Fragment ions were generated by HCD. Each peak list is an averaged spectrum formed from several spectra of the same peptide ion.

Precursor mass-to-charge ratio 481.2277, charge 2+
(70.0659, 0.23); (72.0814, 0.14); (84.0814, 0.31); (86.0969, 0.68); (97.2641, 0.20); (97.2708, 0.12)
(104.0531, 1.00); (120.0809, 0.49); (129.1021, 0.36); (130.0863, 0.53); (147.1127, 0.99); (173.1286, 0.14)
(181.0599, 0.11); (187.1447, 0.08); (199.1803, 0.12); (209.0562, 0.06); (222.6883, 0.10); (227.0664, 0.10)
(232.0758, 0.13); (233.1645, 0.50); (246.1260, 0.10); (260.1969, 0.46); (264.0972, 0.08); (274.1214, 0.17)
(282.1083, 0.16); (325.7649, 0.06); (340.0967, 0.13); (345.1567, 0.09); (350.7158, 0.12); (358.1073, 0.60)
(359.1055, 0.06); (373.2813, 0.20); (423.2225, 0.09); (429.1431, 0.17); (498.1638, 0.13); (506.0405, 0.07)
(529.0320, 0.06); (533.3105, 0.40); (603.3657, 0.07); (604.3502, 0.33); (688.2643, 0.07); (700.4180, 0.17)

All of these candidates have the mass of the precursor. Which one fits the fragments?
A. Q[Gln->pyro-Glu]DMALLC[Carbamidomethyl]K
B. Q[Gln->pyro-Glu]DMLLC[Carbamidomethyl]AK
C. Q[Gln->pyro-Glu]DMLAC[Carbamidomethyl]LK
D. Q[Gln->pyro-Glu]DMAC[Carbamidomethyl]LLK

D
Ion matches (b and y): 6 for A, 4 for B, 5 for C and 8 for D.

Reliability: confident, 99%
Fragment annotation: 147.11 (y1), 260.20 (y2), 373.28 (y3), 533.31 (y4), 604.35 (y5), 227.07 (b2), 358.11 (b3), 429.14 (b4), 129.10 (y1-H2O), 130.09 (y1-NH3), 209.06 (b2-H2O), 340.10 (b3-H2O), 232.08 (int(AC[Carbamidomethyl])), 246.13 (int(C[Carbamidomethyl]L-CO)), 274.12 (int(C[Carbamidomethyl]L)), 345.16 (int(AC[Carbamidomethyl]L)), 84.08 (K-NH3 immonium), 86.10 (L/I immonium), 104.05 (M immonium), 359.11 (b3 isotope)